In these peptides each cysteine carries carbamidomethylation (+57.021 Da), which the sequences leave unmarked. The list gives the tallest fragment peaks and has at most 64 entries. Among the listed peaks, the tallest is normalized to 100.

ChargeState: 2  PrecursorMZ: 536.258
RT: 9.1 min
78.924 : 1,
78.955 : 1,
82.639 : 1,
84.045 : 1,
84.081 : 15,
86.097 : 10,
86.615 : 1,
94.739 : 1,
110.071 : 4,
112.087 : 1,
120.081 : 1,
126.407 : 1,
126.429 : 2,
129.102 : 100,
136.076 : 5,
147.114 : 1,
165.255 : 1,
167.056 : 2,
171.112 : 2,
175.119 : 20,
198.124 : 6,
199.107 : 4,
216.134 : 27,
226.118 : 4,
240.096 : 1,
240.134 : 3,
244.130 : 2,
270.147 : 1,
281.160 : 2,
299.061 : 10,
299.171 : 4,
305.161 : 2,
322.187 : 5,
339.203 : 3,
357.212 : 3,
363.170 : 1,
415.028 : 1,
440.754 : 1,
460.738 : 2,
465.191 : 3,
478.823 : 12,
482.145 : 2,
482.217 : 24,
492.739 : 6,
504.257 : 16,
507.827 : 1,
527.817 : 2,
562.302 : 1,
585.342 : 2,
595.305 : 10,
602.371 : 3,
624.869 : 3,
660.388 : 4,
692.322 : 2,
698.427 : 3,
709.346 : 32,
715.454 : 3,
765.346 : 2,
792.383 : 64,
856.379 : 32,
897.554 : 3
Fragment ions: y1 +R 175.119; y2 +F 322.187; y3 +C 482.217; y4 +I 595.305; y5 +N 709.346; y6 +M(+15.99) 856.379; y7^2 +K 492.739; b2 +SK 216.134; b3 +M(+15.99) 363.170; y2-NH3 305.161; y3-NH3 465.191; y5-NH3 692.322; y6-CH4SO 792.383; b2-H2O 198.124; b2-NH3 199.107; b3-CH4SO 299.171; precursor-CH4SO^2 504.257; imm K-NH3 84.081; imm L/I 86.097; imm R-NH3 112.087; imm F 120.081
Hits:
1. SKM(+15.99)NICFR, probability 99%
Mods: oxidation on M3
Molecular formula: C44H74N14O13S2
Theoretical neutral mass: 1070.5001 Da
Share of listed intensity explained: 59%
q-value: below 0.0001
Protein match: phosphoserine transaminase (SMACR_04494, A0A8S9A163)
Precursor neutral mass: 1070.501 Da
Probable second peptide in the scan: DKLIATVRR (2+, m/z 536.34): b2 244.130; b3 357.212; y5 602.371; y6 715.454; b8 897.554

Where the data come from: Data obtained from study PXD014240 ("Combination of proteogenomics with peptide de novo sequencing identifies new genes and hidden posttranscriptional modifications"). Organism of origin: Sordaria macrospora. Experimental condition: strain: R19027 (wild type); genotype: wild type; genome: PRJNA391581; material: mycelium; time: 7 days; medium: BMM liquid medium; method: trypsin digestion, pH 8. The enzyme used for digestion was trypsin.